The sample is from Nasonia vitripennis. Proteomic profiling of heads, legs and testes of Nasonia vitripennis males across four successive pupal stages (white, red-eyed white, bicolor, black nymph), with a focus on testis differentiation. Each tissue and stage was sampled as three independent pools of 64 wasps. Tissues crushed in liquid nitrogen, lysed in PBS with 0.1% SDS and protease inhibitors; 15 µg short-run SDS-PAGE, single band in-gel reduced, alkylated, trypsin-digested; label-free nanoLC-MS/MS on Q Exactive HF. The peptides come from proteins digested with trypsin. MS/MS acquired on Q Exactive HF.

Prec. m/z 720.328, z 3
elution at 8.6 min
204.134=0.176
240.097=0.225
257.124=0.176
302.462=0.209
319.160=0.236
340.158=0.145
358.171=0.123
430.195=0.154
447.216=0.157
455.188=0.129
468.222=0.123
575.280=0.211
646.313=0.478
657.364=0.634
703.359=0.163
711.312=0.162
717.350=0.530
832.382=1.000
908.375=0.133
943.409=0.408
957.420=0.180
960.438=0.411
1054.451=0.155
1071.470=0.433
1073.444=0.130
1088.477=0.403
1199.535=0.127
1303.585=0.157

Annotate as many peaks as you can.
204.134 y2 | 240.097 b2-NH3 | 257.124 b2 | 319.160 y3 | 340.158 b3-H2O | 358.171 b3 | 430.195 y4-NH3 | 447.216 y4 | 468.222 b4-H2O | 575.280 y5 | 646.313 y6 | 711.312 b6-NH3 | 717.350 y7 | 832.382 y8 | 943.409 b8 | 960.438 y9 | 1054.451 b9-NH3 | 1071.470 b9 | 1088.477 y10 | 1199.535 b10 | 1303.585 y12

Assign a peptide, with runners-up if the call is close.
QQTQQNQSQQQDAAQQDGK
Match probability: 99%

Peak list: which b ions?
b2, b3, b8, b9 and b10.

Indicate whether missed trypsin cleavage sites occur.
Zero missed sites.

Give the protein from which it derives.
RRM domain-containing protein (100119193, A0A7M7H8J1), residues 109 to 127.